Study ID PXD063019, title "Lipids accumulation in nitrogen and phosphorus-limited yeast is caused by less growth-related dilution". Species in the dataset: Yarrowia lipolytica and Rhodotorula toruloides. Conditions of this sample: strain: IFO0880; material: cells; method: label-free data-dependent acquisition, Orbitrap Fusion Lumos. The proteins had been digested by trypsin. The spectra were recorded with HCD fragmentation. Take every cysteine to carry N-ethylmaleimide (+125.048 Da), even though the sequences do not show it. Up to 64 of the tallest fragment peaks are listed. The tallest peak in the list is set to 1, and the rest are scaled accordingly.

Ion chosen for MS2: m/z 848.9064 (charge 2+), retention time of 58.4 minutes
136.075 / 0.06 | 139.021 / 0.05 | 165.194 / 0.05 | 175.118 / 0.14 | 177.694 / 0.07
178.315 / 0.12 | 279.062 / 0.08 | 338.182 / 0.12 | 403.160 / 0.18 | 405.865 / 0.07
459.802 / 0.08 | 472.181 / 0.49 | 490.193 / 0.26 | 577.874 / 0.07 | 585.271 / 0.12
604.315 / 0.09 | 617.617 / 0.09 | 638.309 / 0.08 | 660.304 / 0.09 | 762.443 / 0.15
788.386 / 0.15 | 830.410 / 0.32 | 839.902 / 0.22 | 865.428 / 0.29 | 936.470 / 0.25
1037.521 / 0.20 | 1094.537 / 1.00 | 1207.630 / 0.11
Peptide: (pyro)-EYQSLGTAGGLYHYR [leaning, 75%] / other [doubtful, 25%]
Observed mass: 1695.798 Da
Ion assignments:
136.075 / 0.06 = immonium Y | 139.021 / 0.05 = unassigned | 165.194 / 0.05 = unassigned | 175.118 / 0.14 = y1 | 177.694 / 0.07 = unassigned
178.315 / 0.12 = unassigned | 279.062 / 0.08 = unassigned | 338.182 / 0.12 = y2 | 403.160 / 0.18 = b3 | 405.865 / 0.07 = unassigned
459.802 / 0.08 = unassigned | 472.181 / 0.49 = b4-H2O | 490.193 / 0.26 = b4 | 577.874 / 0.07 = unassigned | 585.271 / 0.12 = b5-H2O
604.315 / 0.09 = y11 2+ | 617.617 / 0.09 = unassigned | 638.309 / 0.08 = y4 | 660.304 / 0.09 = b6 | 762.443 / 0.15 = unassigned
788.386 / 0.15 = unassigned | 830.410 / 0.32 = unassigned | 839.902 / 0.22 = precursor-H2O 2+ | 865.428 / 0.29 = y7 | 936.470 / 0.25 = y8
1037.521 / 0.20 = y9 | 1094.537 / 1.00 = y10 | 1207.630 / 0.11 = y11